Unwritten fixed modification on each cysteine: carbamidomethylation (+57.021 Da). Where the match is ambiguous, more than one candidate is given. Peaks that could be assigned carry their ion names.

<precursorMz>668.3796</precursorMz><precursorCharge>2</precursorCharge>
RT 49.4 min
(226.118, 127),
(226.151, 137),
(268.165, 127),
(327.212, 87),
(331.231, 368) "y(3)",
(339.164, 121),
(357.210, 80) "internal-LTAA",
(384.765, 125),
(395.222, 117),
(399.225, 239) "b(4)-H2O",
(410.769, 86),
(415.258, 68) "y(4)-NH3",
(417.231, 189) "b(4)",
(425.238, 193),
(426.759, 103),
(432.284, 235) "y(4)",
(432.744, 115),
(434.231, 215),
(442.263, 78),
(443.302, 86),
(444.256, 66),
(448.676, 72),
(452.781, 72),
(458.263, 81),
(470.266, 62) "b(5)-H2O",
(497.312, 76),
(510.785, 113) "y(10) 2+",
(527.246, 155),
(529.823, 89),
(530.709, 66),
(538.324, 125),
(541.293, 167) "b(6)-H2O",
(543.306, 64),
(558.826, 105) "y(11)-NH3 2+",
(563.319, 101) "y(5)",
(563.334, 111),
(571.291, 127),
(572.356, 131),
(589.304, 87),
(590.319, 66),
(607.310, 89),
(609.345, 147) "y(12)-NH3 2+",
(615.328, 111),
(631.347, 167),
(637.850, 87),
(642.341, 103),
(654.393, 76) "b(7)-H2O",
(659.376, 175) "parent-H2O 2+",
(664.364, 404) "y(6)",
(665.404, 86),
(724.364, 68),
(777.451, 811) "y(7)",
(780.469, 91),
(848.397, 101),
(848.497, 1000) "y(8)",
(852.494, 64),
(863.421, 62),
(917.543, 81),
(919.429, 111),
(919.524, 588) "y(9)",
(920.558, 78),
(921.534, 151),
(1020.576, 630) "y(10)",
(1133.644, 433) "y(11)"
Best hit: TTLTAAITMTLAK [99%]
Modified residues: none
Elemental formula: C58H106N14O19S
Matched intensity: 57%
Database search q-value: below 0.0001
Protein: Elongation factor Tu (tufA, Q99QM0)
Position in protein: 26-38
Protein's organism: Caulobacter vibrioides
Precursor neutral mass: 1334.745 Da

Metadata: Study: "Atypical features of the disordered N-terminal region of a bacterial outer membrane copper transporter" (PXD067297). The material is from Caulobacter vibrioides NA1000. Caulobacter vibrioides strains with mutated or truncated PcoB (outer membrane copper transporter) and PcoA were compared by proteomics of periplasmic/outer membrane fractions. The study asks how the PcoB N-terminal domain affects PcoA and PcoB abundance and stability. Conditions of this sample: strain: NA1000; medium: PYE. Enzymatic digestion was performed using trypsin. The instrument in this experiment was timsTOF Pro.